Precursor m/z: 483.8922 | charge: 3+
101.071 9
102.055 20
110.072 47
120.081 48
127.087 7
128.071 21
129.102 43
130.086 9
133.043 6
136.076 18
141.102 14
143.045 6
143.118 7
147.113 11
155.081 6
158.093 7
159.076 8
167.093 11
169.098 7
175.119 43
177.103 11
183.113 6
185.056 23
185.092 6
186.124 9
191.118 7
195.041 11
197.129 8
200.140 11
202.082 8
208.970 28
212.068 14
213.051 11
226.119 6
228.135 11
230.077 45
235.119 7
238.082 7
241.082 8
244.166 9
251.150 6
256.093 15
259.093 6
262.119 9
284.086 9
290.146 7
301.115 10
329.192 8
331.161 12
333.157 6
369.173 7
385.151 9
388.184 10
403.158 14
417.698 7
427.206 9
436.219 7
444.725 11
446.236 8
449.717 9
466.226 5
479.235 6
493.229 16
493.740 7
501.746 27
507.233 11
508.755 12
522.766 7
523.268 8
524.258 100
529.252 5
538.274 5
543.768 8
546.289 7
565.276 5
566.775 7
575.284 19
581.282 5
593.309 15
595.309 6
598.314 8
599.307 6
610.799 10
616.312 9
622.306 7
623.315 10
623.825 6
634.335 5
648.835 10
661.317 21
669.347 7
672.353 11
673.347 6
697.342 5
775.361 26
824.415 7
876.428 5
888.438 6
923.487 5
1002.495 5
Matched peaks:
  110.07 Imm-H
  120.08 Imm-F
  158.09 y1-NH3
  175.12 y1
  200.14 internal-NL-CO
  202.08 a2
  212.07 b2-H2O
  213.05 b2-NH3
  228.14 internal-NL
  230.08 b2
  235.12 internal-HP
  262.12 internal-FN
  284.09 b3-NH3
  290.15 y2
  301.12 b3
  331.16 y5²⁺
  333.16 internal-NAF
  388.18 y6²⁺
  427.21 y3
  444.73 y7²⁺
  479.24 internal-NLNH
  493.23 y8-NH3²⁺
  501.75 y8²⁺
  507.23 y4-NH3
  524.26 y4
  575.28 y9²⁺
  610.80 y10²⁺
  661.32 y5
  775.36 y6
  888.44 y7
  1002.50 y8
Suggested sequence: DNAFNLNHPHDR
Match probability: 0.99
Not ruled out: none
Modified residues: none | Elemental formula: C61H88N22O20 | Share of listed intensity explained: 47% | Cleavages seen: 10 of 11 | From protein: Eukaryotic translation initiation factor 2A (TGGT1_258740, S7UYS4) | Protein positions: 177-188 | Protein's organism: Toxoplasma gondii

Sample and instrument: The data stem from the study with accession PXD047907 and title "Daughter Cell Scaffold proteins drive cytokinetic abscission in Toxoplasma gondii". Taxon: Toxoplasma gondii GT1. The sample: material: tachyzoites. Proteolysis was carried out with trypsin. MS/MS acquired on Q Exactive.